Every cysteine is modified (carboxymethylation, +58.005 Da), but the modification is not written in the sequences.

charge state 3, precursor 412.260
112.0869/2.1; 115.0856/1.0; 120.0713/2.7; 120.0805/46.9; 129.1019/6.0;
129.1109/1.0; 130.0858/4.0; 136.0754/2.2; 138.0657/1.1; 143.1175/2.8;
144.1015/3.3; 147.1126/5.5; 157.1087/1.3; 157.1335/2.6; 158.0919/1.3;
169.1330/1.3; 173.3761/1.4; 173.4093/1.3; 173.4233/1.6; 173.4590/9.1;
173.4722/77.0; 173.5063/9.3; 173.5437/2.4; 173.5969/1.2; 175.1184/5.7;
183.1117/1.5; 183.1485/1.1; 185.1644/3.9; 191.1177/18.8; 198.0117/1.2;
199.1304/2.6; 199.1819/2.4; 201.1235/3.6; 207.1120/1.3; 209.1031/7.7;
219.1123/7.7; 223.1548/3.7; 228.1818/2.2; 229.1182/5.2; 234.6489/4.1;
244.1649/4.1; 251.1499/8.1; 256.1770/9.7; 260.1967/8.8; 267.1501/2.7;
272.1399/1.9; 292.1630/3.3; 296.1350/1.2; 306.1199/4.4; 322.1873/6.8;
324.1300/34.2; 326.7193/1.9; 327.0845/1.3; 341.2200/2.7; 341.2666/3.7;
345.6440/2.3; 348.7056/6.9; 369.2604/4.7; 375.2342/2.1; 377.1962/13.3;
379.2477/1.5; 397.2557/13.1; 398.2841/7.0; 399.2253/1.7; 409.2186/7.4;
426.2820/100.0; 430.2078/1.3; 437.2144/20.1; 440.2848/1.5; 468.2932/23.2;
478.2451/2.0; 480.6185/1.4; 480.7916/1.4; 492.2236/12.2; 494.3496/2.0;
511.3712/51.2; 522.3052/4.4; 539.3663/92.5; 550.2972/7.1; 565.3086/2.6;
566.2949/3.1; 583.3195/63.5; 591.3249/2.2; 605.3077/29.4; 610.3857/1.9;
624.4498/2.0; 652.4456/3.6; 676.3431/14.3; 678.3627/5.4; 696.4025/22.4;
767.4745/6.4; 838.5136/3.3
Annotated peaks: 147.1126 y1 +K, 260.1967 y2 +L, 397.2557 y3 +H, 199.1304 y3(2+), 468.2932 y4 +A, 234.6489 y4(2+), 583.3195 y5 +D, 292.1630 y5(2+), 696.4025 y6 +L, 348.7056 y6(2+), 256.1770 b2 +RV, 369.2604 b3 +L, 426.2820 b4 +G, 539.3663 b5 +L, 652.4456 b6 +L, 767.4745 b7 +D, 838.5136 b8 +A, 129.1019 y1-H2O, 130.0858 y1-NH3, 379.2477 y3-H2O, 565.3086 y5-H2O, 566.2949 y5-NH3, 120.0805 b2-NH3(2+), 375.2342 b7-H2O(2+), 228.1818 a2, 341.2666 a3, 398.2841 a4, 511.3712 a5, 201.1235 int LD-CO, 209.1031 int AH, 223.1548 int HL-CO, 229.1182 int LD, 251.1499 int HL, 322.1873 int AHL, 324.1300 int DAH, 399.2253 int GLLD, 437.2144 int LDAH, 112.0869 imm. R-NH3
ID: RVLGLLDAHLK
Match confidence: 99%
Calculated monoisotopic mass: 1233.7557 Da
Bond coverage: 9 of 10
Observed mass: 1233.758 Da

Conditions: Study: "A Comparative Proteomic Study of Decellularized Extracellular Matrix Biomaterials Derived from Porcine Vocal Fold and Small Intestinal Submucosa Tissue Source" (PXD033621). Origin (species): Sus scrofa. Sample details: material: vocal fold; treatment: decellularized. Proteins were digested with trypsin. Instrument of acquisition: Orbitrap Fusion.